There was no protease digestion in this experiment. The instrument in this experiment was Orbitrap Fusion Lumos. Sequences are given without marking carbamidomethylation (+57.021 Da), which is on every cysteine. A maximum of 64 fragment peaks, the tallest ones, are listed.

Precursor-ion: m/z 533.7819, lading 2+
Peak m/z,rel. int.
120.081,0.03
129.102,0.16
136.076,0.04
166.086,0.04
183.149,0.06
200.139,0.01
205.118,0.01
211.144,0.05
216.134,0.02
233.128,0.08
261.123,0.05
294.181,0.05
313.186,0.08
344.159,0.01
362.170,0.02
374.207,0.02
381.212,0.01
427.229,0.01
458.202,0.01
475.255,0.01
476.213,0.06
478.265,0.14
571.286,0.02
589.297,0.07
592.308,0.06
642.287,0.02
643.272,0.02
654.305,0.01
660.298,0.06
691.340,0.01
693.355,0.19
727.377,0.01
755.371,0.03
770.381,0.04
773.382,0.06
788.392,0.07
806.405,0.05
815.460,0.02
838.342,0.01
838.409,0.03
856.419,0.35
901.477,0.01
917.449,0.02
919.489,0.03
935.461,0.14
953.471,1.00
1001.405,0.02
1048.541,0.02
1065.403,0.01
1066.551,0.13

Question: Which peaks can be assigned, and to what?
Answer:
immonium F: 120.081
immonium Y: 136.076
y1: 166.086
a2: 183.149
b2: 211.144
int(SK): 216.134
int(PY-CO): 233.128
int(PY): 261.123
y2: 294.181
int(PSK): 313.186
int(PYT-H2O): 344.159
int(PYT): 362.170
b3: 374.207
y3: 381.212
int(NPSK): 427.229
b4: 475.255
int(PYTN): 476.213
y4: 478.265
b5-H2O: 571.286
b5: 589.297
y5: 592.308
int(PYTNPS): 660.298
y6: 693.355
b7-H2O: 755.371
b7: 773.382
y7-H2O: 838.409
y7: 856.419
b8: 901.477
y8-H2O: 935.461
y8: 953.471
precursor: 1066.551

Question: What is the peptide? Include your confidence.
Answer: LPYTNPSKF
P(correct): 99%